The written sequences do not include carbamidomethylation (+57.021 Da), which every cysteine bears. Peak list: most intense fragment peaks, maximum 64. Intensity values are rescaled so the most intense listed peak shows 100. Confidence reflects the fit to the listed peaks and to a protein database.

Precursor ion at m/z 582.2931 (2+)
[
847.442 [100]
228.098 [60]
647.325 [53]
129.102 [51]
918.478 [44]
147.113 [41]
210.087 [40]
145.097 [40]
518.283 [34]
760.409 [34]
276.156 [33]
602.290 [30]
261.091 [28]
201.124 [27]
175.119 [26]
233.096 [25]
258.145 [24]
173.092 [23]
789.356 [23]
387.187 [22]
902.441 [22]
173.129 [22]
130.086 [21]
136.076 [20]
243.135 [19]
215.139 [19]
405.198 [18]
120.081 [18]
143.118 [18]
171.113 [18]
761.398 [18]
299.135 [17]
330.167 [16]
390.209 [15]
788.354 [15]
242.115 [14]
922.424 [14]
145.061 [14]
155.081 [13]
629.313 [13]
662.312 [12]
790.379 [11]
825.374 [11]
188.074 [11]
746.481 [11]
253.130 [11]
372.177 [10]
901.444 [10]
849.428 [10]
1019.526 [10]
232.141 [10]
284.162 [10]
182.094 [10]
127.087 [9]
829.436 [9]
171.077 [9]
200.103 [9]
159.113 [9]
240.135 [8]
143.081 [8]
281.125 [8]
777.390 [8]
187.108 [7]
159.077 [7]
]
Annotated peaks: 147.113 (y1); 276.156 (y2); 405.198 (y3); 518.283 (y4); 647.325 (y5); 760.409 (y6); 847.442 (y7); 918.478 (y8); 1019.526 (y9); 145.061 (b2); 129.102 (y1-H2O); 130.086 (y1-NH3); 258.145 (y2-H2O); 387.187 (y3-H2O); 629.313 (y5-H2O); 829.436 (y7-H2O); 901.444 (y8-NH3); 228.098 (b3-H2O); 299.135 (b4-H2O); 145.097 (int(TA-CO)); 155.081 (int(TA-H2O)); 159.077 (int(AS)); 173.092 (int(TA)); 173.129 (int(SI-CO)); 201.124 (int(SI)); 215.139 (int(IE-CO)); 243.135 (int(IE)); 330.167 (int(SIE)); 372.177 (int(ELE))
Peptide call: GSTASIELEEK, very high
Mods: none
Elemental formula: C48H82N12O21
Error: -0.1 ppm
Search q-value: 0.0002
Order taken from the database: G1-S2

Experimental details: Digestion of the proteins employed trypsin. Spectra were acquired by HCD fragmentation; the instrument was Q Exactive HF.